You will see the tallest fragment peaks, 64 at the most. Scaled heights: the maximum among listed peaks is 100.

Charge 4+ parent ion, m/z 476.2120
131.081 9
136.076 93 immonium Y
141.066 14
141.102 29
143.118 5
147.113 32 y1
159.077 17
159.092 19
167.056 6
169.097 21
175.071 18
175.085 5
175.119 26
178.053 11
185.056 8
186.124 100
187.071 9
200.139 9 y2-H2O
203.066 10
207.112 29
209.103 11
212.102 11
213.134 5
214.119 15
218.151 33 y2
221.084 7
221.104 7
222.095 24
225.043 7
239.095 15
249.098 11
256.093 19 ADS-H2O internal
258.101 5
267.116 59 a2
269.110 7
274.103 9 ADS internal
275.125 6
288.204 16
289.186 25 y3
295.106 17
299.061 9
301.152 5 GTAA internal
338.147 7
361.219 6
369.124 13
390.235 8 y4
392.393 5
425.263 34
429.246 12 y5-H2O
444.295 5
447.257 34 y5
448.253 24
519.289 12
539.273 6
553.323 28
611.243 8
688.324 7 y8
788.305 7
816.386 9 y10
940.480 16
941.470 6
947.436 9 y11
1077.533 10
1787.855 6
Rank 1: MYADSIHHMGAN(-nh3)GSGTAAK (70%)
Precursor neutral mass: 1900.819 Da

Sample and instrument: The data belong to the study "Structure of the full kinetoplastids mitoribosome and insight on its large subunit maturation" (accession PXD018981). Organisms in this study: Leishmania tarentolae and Trypanosoma cruzi cruzi. Protein digestion was performed with trypsin. Spectra were recorded on Q Exactive using HCD fragmentation.